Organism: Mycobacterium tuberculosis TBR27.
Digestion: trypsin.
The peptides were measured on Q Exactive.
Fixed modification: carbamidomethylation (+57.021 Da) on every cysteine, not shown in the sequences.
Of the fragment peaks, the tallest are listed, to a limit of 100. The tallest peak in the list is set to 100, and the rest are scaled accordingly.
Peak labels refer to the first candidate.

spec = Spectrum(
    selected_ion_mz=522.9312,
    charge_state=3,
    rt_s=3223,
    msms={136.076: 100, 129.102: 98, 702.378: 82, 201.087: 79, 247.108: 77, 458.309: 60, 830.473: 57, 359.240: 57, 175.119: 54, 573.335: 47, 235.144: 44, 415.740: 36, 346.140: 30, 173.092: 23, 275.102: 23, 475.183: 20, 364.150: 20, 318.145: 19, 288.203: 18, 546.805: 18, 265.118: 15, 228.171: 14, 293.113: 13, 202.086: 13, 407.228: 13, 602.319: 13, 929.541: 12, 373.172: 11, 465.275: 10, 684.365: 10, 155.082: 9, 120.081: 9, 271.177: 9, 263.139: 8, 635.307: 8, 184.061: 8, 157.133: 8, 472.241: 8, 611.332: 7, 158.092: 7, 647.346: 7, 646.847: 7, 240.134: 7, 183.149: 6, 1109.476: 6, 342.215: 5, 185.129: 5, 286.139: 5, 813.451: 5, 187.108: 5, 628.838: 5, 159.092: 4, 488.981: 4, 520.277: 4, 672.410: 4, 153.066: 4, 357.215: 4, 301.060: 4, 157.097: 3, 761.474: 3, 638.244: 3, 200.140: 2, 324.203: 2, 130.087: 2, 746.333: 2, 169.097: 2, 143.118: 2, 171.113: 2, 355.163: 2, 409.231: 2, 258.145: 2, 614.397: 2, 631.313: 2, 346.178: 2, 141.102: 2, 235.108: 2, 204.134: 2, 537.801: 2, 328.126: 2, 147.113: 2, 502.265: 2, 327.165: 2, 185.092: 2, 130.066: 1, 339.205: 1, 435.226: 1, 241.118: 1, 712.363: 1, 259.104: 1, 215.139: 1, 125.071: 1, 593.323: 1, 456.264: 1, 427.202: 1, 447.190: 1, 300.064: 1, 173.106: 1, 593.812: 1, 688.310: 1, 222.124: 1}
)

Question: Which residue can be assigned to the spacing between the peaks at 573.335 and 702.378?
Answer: For a gap of 129.043, the match is glutamate (E), with residue mass 129.043.

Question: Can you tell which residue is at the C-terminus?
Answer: Arginine, written R.

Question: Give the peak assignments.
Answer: {"175.119": "y1", "288.203": "y2", "359.240": "y3", "458.309": "y4", "573.335": "y5", "702.378": "y6", "830.473": "y7", "415.740": "y7(2+)", "929.541": "y8", "465.275": "y8(2+)", "546.805": "y9(2+)", "611.332": "y10(2+)", "646.847": "y11(2+)", "275.102": "b2", "346.140": "b3", "475.183": "b4", "638.244": "b5", "1109.476": "b9", "158.092": "y1-NH3", "271.177": "y2-NH3", "342.215": "y3-NH3", "684.365": "y6-H2O", "813.451": "y7-NH3", "407.228": "y7-NH3(2+)", "456.264": "y8-H2O(2+)", "537.801": "y9-H2O(2+)", "602.319": "y10-H2O(2+)", "328.126": "b3-H2O", "247.108": "a2", "318.145": "a3", "447.190": "a4", "143.118": "internal-VA-CO", "157.133": "internal-AI-CO", "171.113": "internal-VA", "173.092": "internal-AE-CO", "185.129": "internal-AI", "201.087": "internal-AE", "228.171": "internal-VK", "235.108": "internal-YA", "235.144": "internal-YV-CO", "240.134": "internal-KE-H2O", "258.145": "internal-KE", "263.139": "internal-YV", "265.118": "internal-EY-CO", "286.139": "internal-DVA", "293.113": "internal-EY", "339.205": "internal-VKE-H2O", "355.163": "internal-KED-H2O", "357.215": "internal-VKE", "364.150": "internal-YAE", "373.172": "internal-KED", "472.241": "internal-VKED", "520.277": "internal-EYVK", "136.076": "Y immonium", "202.086": "internal-AE M+1", "647.346": "y11(2+) M+1"}

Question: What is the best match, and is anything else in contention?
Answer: [-17.0265]-QYAEYVKEDVAIR (99%)

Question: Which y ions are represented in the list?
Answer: y1, y2, y3, y4, y5, y6, y7, y8, y9, y10 and y11.

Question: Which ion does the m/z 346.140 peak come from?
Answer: The signal at m/z 346.140 is annotated b3: the first 3 residues (QYA), charge 1+.

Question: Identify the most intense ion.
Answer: The ion at m/z 136.076 is Y immonium, corresponding to the immonium ion of tyrosine.

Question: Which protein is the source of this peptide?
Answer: Small ribosomal subunit protein uS3 (rpsC, P9WH37), residues 27 to 39.